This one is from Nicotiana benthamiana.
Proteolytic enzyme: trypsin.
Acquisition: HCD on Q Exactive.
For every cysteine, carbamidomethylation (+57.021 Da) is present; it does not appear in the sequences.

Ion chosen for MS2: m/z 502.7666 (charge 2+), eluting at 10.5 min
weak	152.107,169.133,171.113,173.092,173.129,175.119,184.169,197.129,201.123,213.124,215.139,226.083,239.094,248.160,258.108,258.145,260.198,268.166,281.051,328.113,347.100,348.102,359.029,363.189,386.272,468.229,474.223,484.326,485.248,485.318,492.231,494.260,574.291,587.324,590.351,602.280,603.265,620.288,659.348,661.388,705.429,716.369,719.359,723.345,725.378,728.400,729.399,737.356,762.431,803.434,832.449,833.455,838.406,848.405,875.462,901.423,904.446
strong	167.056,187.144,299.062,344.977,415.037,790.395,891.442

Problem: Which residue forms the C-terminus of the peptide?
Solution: That is lysine (K).

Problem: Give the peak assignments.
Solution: y3+ = 363.189; y4+ = 492.231; y5+ = 620.288; y6+ = 719.359; y7+ = 790.395; y8+ = 891.442; b2+ = 215.139; y2-H2O+ = 258.145; y4-H2O+ = 474.223; y5-H2O+ = 602.280; y5-NH3+ = 603.265; b2-H2O+ = 197.129; b3-H2O+ = 268.166; a2+ = 187.144

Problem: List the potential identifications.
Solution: LTAVQESEK (near certain, 99%)

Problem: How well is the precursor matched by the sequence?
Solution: We calculate m/z 502.7666, so the error is +0.1 ppm.

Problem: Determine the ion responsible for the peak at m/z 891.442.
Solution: That peak, m/z 891.442, is y8+: the last 8 residues (TAVQESEK), charge 1+.